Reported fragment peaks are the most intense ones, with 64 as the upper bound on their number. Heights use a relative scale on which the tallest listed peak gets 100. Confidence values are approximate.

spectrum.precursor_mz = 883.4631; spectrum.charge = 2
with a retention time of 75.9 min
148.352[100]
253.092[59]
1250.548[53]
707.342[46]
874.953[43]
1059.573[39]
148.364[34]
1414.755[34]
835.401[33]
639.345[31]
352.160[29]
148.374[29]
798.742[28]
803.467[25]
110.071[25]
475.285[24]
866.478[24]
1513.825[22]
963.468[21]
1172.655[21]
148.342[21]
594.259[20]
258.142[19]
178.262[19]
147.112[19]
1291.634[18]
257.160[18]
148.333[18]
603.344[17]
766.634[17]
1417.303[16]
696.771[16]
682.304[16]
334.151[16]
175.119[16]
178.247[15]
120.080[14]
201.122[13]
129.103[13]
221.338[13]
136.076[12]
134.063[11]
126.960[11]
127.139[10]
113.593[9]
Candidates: {"HDVNQIQQSLQSIQK": "99%"}
Modified residues: none | Theoretical neutral mass: 1764.9119 Da | Mass error: -0.1 ppm | Intensity explained: 50% | Bonds covered: 9 of 14
Peaks accounted for:
147.112 → y1
475.285 → y4
603.344 → y5
1059.573 → y9
1172.655 → y10
1414.755 → y12
1513.825 → y13
253.092 → b2
352.160 → b3
594.259 → b5
707.342 → b6
835.401 → b7
963.468 → b8
1291.634 → b11
129.103 → y1-H2O
257.160 → y2-H2O
258.142 → y2-NH3
334.151 → b3-H2O
874.953 → p-NH3++
201.122 → SL internal
110.071 → imm(H)

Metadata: Sample conditions: organism: Saccharomyces cerevisiae. Digestion: trypsin. Frag. method: HCD.